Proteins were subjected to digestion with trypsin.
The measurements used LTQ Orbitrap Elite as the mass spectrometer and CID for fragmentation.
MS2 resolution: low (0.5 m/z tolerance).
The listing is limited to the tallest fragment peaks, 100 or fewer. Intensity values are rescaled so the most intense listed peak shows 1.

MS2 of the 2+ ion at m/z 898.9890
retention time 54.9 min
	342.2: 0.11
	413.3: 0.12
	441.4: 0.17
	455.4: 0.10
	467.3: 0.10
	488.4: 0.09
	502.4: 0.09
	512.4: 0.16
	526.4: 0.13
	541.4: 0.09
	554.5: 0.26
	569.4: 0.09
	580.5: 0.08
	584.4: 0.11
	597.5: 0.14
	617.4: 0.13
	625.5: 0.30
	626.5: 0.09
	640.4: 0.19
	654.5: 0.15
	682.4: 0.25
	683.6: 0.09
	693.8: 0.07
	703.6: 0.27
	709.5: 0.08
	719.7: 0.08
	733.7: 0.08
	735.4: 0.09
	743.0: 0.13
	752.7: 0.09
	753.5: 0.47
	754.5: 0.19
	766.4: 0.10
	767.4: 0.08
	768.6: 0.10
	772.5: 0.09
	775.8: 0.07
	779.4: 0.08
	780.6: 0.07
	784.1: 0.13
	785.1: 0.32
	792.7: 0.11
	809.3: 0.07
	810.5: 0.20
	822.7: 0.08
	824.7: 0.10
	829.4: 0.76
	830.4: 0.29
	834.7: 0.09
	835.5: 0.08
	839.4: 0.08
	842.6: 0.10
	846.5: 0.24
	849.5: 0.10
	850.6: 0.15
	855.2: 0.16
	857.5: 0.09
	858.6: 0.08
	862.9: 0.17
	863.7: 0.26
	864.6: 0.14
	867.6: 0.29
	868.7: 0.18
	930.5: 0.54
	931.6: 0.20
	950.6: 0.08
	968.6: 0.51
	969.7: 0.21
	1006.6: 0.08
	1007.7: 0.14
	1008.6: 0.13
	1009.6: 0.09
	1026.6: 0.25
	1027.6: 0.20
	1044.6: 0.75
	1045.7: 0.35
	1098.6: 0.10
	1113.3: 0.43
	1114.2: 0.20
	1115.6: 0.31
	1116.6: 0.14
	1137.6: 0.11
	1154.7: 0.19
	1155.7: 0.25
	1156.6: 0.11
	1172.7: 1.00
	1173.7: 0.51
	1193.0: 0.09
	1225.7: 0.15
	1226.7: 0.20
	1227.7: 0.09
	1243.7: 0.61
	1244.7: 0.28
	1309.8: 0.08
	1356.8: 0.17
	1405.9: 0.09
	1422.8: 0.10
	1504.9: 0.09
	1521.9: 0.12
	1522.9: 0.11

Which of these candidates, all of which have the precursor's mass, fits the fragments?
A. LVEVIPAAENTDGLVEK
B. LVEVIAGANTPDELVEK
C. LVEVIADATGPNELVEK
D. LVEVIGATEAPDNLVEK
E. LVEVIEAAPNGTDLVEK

Choose B, LVEVIAGANTPDELVEK. Per candidate, the matched b and y ions number 13 for A, 22 for B, 15 for C, 13 for D and 14 for E.

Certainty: secure
Ion assignments: 342.2 -> b3, 413.3 -> a4, 441.4 -> b4, 488.4 -> y4, 526.4 -> a5, 554.5 -> b5, 597.5 -> a6, 617.4 -> y5, 625.5 -> b6, 626.5 -> b6 13C, 654.5 -> a7, 682.4 -> b7, 735.4 -> b8-H2O, 753.5 -> b8, 754.5 -> b8 13C, 829.4 -> y7, 830.4 -> y7 13C, 842.6 -> y16++, 849.5 -> b9-H2O, 867.6 -> b9, 868.7 -> b9 13C, 930.5 -> y8, 931.6 -> y8 13C, 950.6 -> b10-H2O, 968.6 -> b10, 969.7 -> b10 13C, 1026.6 -> y9-H2O, 1027.6 -> y9-H2O 13C, 1044.6 -> y9, 1045.7 -> y9 13C, 1098.6 -> y10-NH3, 1115.6 -> y10, 1116.6 -> y10 13C, 1154.7 -> y11-H2O, 1172.7 -> y11, 1173.7 -> y11 13C, 1226.7 -> y12-NH3, 1227.7 -> y12-NH3 13C, 1243.7 -> y12, 1244.7 -> y12 13C, 1309.8 -> b13, 1356.8 -> y13, 1422.8 -> b14, 1504.9 -> b15-NH3, 1521.9 -> b15, 1522.9 -> b15 13C